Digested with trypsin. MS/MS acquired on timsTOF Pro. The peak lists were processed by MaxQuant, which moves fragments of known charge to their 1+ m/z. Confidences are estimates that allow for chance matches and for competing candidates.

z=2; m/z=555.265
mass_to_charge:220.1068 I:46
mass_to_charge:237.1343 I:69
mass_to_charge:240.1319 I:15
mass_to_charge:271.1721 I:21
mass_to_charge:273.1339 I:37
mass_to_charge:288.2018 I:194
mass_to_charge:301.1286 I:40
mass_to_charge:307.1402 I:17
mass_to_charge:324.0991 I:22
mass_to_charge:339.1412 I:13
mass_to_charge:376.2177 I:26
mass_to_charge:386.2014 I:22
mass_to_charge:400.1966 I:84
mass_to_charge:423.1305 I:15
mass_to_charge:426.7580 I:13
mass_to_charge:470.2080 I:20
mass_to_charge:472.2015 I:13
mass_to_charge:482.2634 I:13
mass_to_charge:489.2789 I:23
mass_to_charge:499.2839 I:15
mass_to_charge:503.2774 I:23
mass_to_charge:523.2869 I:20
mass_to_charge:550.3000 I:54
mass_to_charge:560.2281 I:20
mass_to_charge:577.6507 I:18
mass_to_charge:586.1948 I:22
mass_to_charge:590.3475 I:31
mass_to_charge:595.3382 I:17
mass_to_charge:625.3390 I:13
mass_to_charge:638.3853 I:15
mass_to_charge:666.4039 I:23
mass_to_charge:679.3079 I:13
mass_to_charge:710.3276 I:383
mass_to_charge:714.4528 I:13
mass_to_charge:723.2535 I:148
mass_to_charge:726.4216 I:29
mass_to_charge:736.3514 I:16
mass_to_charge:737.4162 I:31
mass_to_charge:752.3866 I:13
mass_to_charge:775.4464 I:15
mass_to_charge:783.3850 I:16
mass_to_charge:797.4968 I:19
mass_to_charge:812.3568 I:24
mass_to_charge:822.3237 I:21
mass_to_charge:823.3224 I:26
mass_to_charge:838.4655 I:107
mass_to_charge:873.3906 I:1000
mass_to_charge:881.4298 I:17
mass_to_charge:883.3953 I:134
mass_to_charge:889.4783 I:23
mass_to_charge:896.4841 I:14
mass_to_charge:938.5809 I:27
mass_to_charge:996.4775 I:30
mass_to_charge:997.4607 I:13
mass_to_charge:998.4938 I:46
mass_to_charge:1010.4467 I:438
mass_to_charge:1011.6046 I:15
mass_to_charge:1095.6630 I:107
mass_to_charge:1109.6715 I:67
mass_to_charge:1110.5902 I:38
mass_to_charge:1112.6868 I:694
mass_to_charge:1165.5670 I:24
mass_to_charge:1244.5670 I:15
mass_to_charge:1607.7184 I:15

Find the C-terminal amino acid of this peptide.
Arginine, symbol R.

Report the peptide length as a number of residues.
Its length is 8 residues.

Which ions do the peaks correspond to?
288.2018	y2 +LR
550.3000	y4 +FD
710.3276	y5 +C(+57.02)
873.3906	y6 +Y
1010.4467	y7 +H
237.1343	b2 +VH
400.1966	b3 +Y
560.2281	b4 +C(+57.02)
822.3237	b6 +FD
386.2014	y3-NH3
273.1339	int. HY-CO
301.1286	int. HY
324.0991	int. YC(+57.02)
423.1305	int. C(+57.02)FD
586.1948	int. YC(+57.02)FD

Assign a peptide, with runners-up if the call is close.
VHYC(+57.02)FDLR
Reliability: 99%

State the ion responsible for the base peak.
m/z 873.3906 is y6: the last 6 residues (YCFDLR), charge 1+.

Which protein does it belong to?
Replication factor C subunit 1 (Rfc1, P35601), residues 748 to 755.